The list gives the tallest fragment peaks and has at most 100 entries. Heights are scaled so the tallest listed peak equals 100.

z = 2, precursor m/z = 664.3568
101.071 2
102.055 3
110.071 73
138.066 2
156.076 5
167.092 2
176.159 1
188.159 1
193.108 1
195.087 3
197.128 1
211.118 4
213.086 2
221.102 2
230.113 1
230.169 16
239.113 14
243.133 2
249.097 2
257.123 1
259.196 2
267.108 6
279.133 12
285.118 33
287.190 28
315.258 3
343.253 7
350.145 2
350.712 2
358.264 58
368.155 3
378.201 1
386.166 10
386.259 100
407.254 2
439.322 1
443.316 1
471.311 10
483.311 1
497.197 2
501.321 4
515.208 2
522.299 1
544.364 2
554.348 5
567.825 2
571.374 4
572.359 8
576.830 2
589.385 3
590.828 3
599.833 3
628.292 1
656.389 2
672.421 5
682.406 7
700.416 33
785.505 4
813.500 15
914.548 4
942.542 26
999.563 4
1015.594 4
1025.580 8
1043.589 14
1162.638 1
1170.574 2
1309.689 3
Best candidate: [TMT6plex]-LQTQIETHE
Probability: 0.99
Other candidates: none found
Modified residues: a TMT 6/10/11-plex tag on the N-terminus
Molecular formula: C54[13C]4H95N14[15N]O20
Calculated monoisotopic mass: 1326.6982 Da
Mass error: +0.6 ppm
Intensity explained: 56%
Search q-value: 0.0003
Protein: Rab GDP dissociation inhibitor (NEMVEDRAFT_v1g163393, A7RW44)
Location: 438-446
Neutral mass: 1326.699 Da
Order not shown by the fragments: none
Explained peaks: 101.071 (Q immonium), 102.055 (E immonium), 110.071 (H immonium), 211.118 (internal TH-CO), 221.102 (internal TH-H2O), 230.113 (internal QT), 230.169 (cleaved tag), 239.113 (internal TH), 243.133 (internal IE), 267.108 (y2-H2O), 285.118 (y2), 315.258 (a1), 343.253 (b1), 368.155 (y3-H2O), 386.166 (y3), 443.316 (a2), 471.311 (b2), 497.197 (y4-H2O), 515.208 (y4), 544.364 (a3), 554.348 (b3-H2O), 572.359 (b3), 590.828 (b8++), 628.292 (y5), 672.421 (a4), 682.406 (b4-H2O), 700.416 (b4), 785.505 (a5), 813.500 (b5), 914.548 (a6), 942.542 (b6), 1015.594 (a7), 1025.580 (b7-H2O), 1043.589 (b7), 1162.638 (b8-H2O)

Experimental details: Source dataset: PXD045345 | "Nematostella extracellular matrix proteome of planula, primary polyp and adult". organism=Nematostella vectensis. Sample details: material: decellularized mesoglea (extracellular matrix). The enzyme used for digestion was trypsin. What were the spectra measured on? Q Exactive.